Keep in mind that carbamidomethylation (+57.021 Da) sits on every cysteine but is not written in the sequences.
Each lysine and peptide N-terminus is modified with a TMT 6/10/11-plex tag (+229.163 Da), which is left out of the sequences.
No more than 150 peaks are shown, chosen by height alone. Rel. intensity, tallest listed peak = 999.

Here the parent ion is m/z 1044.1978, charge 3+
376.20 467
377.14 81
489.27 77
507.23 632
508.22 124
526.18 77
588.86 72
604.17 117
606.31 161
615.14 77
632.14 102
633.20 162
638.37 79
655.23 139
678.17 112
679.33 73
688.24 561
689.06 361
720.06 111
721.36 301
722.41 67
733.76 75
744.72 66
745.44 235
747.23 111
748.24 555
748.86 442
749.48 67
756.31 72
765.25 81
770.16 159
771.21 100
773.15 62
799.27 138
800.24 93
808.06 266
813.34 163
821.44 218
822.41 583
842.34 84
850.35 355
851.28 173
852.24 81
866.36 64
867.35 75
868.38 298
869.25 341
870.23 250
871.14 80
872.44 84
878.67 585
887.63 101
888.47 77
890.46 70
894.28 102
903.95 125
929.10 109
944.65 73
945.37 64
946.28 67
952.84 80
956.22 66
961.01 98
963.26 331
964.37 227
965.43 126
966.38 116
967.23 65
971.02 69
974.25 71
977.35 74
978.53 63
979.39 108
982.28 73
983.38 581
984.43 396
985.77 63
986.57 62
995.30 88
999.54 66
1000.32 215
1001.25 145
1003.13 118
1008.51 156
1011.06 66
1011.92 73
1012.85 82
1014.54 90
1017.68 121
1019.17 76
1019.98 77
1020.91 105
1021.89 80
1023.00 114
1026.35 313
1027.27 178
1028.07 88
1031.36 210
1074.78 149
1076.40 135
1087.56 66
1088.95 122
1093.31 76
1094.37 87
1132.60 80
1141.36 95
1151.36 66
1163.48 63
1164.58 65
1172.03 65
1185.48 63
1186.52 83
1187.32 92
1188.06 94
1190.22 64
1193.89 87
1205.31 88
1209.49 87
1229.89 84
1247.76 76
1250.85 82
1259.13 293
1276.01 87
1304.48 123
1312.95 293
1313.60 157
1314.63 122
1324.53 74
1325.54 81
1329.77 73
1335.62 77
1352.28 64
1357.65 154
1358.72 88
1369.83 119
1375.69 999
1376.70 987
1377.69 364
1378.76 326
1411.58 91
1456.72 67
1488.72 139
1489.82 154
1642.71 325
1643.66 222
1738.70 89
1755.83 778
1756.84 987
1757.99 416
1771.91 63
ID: VFQTYDPEDNGFIPDSLLEDVMK
Assignment confidence: confident
Lower-ranked matches: nothing close
Modified residues: only the fixed ones; Monoisotopic mass: 3129.5622 Da; From protein: Ubiquitin carboxyl-terminal hydrolase MINDY-3 (MINDY3, Q9H8M7); Location: 311-333
Fragment matches: 376.20 (y1), 377.14 (y1 iso1), 489.27 (y2-H2O), 507.23 (y2), 508.22 (y2 iso1), 606.31 (y3), 688.24 (y10^2 or b4-NH3), 721.36 (y4), 722.41 (y4 iso1), 748.24 (b11^2), 850.35 (y5), 851.28 (y5 iso1), 868.38 (b5), 869.25 (b13-H2O^2), 878.67 (b13^2), 903.95 (y14^2), 945.37 (y6-H2O), 983.38 (b6), 1026.35 (y16^2), 1074.78 (y17^2), 1076.40 (y7), 1163.48 (y8), 1209.49 (b8), 1324.53 (b9), 1357.65 (y10-H2O), 1358.72 (y10-H2O iso1), 1375.69 (y10), 1376.70 (y10 iso1), 1488.72 (y11), 1489.82 (y11 iso1), 1642.71 (b12), 1643.66 (b12 iso1), 1755.83 (b13), 1756.84 (b13 iso1)

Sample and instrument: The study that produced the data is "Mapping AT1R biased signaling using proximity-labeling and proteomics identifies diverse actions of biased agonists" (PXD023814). The sample is from Homo sapiens. Sample conditions: material: cells (streptavidin-enriched proximity-labeled proteins); genotype: doxycycline-inducible AT1R-APEX overexpression; extract: biotin-streptavidin enrichment; method: TMT multiplexed labeling, Orbitrap. The peptides result from digestion with trypsin. Fragmented using CID. Fragments were measured at unit resolution, so match them within 0.5 m/z.